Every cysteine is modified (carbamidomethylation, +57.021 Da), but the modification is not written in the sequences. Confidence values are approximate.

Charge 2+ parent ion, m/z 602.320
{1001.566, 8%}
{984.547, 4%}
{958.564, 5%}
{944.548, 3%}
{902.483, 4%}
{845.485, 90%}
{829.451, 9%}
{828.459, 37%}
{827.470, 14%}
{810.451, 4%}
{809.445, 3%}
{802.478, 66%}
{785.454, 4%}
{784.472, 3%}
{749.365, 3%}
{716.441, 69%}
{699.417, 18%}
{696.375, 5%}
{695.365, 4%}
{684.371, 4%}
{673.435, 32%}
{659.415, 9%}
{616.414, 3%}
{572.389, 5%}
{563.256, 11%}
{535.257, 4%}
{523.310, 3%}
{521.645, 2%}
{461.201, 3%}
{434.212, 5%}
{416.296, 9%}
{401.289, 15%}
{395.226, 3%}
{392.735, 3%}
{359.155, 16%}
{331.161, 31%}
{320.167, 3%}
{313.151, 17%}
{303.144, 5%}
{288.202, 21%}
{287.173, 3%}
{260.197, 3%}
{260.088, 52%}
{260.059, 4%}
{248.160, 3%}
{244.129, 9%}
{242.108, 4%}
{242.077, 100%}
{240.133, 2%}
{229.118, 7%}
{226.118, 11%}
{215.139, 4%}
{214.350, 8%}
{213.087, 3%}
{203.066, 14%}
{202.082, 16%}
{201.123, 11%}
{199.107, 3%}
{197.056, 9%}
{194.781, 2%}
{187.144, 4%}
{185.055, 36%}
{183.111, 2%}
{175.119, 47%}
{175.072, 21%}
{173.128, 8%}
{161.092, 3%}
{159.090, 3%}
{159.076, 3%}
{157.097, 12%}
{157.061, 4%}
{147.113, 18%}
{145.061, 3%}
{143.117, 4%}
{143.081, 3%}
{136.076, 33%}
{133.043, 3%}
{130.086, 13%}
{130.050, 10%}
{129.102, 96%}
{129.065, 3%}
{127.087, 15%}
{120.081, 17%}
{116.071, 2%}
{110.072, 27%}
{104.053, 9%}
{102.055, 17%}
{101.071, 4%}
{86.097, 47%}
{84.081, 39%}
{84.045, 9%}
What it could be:
  DSGVEGSK(carb)IIR, probability 90%
Modifications: carbamylation on K8; Calculated monoisotopic mass: 1202.6255 Da; Intensity explained: 62%; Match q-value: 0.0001; Neutral mass: 1202.625 Da
Peak annotations: 84.05 [imm E-H2O] | 86.10 [imm L/I] | 102.06 [imm E] | 129.10 [int GV-CO] | 145.06 [int SG] | 157.10 [int GV] | 175.07 [a2] | 175.12 [y1] | 185.06 [b2-H2O] | 201.12 [int VE-CO] | 203.07 [b2] | 226.12 [int SGV-H2O] | 229.12 [int VE] | 242.08 [b3-H2O] | 244.13 [int SGV] | 260.09 [b3] | 288.20 [y2] | 331.16 [a4] | 359.16 [b4] | 401.29 [y3] | 572.39 [y4] | 659.42 [y5] | 699.42 [y6-NH3] | 716.44 [y6] | 827.47 [y7-H2O] | 828.46 [y7-NH3] | 845.49 [y7] | 944.55 [y8] | 984.55 [y9-NH3] | 1001.57 [y9]

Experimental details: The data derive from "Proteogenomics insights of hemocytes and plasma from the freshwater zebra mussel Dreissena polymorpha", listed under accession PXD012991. Sample: Dreissena polymorpha. Digestion was done with trypsin. Spectra were acquired on Q Exactive.